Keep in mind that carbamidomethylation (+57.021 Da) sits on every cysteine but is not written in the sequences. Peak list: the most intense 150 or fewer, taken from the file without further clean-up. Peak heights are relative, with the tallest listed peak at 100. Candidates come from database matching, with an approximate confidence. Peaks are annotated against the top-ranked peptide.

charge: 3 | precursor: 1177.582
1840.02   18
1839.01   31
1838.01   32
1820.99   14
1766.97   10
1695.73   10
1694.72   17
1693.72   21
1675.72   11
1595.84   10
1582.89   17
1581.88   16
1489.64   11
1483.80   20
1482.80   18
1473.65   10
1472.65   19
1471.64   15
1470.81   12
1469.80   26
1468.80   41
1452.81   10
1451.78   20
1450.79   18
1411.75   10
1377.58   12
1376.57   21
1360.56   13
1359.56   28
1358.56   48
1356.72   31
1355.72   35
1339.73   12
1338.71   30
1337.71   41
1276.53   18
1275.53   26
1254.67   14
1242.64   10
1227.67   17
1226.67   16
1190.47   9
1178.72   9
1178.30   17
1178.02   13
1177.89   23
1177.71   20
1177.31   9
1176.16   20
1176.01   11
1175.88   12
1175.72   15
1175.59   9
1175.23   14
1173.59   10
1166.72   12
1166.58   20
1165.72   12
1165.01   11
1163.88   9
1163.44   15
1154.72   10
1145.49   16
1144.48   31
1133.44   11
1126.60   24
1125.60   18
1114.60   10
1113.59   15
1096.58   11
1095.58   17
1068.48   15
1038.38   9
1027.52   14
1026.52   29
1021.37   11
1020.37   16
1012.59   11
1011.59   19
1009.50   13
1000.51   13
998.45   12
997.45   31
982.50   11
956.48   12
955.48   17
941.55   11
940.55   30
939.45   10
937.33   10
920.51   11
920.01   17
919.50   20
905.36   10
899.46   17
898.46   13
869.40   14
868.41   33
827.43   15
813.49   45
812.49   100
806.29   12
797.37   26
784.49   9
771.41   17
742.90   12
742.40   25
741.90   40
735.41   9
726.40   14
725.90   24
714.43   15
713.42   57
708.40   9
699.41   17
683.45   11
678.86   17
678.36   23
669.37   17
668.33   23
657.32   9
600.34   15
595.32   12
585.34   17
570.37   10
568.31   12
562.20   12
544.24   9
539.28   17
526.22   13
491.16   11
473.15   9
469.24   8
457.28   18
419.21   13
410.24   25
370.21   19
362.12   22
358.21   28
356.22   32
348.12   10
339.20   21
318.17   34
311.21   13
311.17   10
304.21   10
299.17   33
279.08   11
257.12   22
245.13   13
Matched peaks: 318.17 (y3+ +LGE); 419.21 (y4+ +T); 1693.72 (y16+); 356.22 (b3+ +LLE); 600.34 (b5+ +PF); 713.42 (b6+ +L); 812.49 (b7+ +V); 940.55 (b8+ +Q); 1011.59 (b9+ +A); 1254.67 (b11+ +DQ); 1355.72 (b12+ +T); 1468.80 (b13+ +I); 1581.88 (b14+ +L); 1766.97 (b16+ +GQ); 1838.01 (b17+ +A); 1675.72 (y16-H2O+); 1337.71 (b12-H2O+); 1450.79 (b13-H2O+); 1451.78 (b13-NH3+); 1820.99 (b17-NH3+); 784.49 (a7+); 1226.67 (a11+); 257.12 (int. GQA); 299.17 (int. VQA); 311.17 (int. APAA); 339.20 (int. PAAV); 348.12 (int. AEM(ox)); 358.21 (int. PFL); 370.21 (int. LGQA); 410.24 (int. PAAVA); 457.28 (int. PFLV); 539.28 (int. PAAVAE); 585.34 (int. PFLVQ); 714.43 (b6+ iso1); 813.49 (b7+ iso1); 941.55 (b8+ iso1); 1012.59 (b9+ iso1); 1227.67 (a11+ iso1); 1338.71 (b12-H2O+ iso1); 1339.73 (b12-H2O+ iso2); 1356.72 (b12+ iso1); 1469.80 (b13+ iso1); 1470.81 (b13+ iso2); 1582.89 (b14+ iso1); 1694.72 (y16+ iso1); 1695.73 (y16+ iso2); 1839.01 (b17+ iso1); 1840.02 (b17+ iso2)
Hits:
- LLEPFLVQADQTILGQAPAAVAEEEAEM(ox)MTLGE (tentative, 50%)
- LLEPFLVQADQTILGQAPAAVAEEEAEMM(ox)TLGE (speculative, 35%)
Same sequence; the site is what is uncertain.
Source protein: Slr0146 protein (slr0146, P74445) | Protein positions: 138-170 | Taxon: Synechocystis sp.

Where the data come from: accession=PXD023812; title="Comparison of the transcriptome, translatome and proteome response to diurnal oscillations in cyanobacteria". Biological source: Synechocystis sp. PCC 6803 substr. GT-I. Recorded for this sample: strain: PCC 6803 substrain GT-I; material: cells; medium: BG-11; setting: turbidostat photobioreactor, artificial day-night light regime, 7% CO2. Enzyme: trypsin. MS instrument: Q Exactive HF | fragmentation: HCD.